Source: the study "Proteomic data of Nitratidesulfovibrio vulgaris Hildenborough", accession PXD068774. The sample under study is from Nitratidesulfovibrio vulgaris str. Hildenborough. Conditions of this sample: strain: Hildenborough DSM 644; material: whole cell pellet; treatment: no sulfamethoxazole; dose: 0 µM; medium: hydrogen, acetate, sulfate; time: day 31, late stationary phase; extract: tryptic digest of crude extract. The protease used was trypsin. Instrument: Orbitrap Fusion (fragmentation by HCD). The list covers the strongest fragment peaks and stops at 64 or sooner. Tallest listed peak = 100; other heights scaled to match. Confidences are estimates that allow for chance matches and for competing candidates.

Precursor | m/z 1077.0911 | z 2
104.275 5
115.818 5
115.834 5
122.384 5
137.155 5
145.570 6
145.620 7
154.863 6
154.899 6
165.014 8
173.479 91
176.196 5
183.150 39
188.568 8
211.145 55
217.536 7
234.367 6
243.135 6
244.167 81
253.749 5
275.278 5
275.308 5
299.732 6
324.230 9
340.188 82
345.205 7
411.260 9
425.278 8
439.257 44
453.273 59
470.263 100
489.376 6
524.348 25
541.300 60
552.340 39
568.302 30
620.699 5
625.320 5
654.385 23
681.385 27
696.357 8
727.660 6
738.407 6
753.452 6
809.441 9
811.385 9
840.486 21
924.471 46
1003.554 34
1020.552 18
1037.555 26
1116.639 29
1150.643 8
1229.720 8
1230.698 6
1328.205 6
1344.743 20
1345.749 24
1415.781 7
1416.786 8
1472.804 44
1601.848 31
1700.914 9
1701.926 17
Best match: IPLEVEGADILYSVIAPEPK (99%)
Chemical formula: C100H161N21O31; Calculated monoisotopic mass: 2152.1667 Da; Error: +0.4 ppm; Matched intensity: 80%; Bonds covered: 17 of 19; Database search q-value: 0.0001; From protein: Ferredoxin, 4Fe-4S, putative (DVU_0264, Q72FF0); Observed mass: 2152.168 Da
Ions assigned: 470.26 (y4) | 340.19 (PLE internal) | 244.17 (y2) | 541.30 (y5) | 453.27 (b4) | 211.15 (b2) | 924.47 (b9) | 1472.80 (y14) | 439.26 (PLEV internal) | 552.34 (b5) | 183.15 (a2) | 1003.55 (y9) | 1601.85 (y15) | 568.30 (PLEVE internal) | 1116.64 (y10) | 681.39 (b6) | 1037.56 (b10) | 524.35 (a5) | 1345.75 (y12 M+1) | 654.39 (y6) | 840.49 (y8) | 1344.74 (y12) | 1020.55 (y19^2+) | 1701.93 (y16 M+1) | 1700.91 (y16) | 324.23 (b3) | 809.44 (b8) | 425.28 (a4) | 1229.72 (y11) | 1150.64 (b11) | 1416.79 (y13 M+1) | 1415.78 (y13) | 753.45 (y7) | 738.41 (b7) | 243.14 (LE internal) | 625.32 (PLEVEG internal)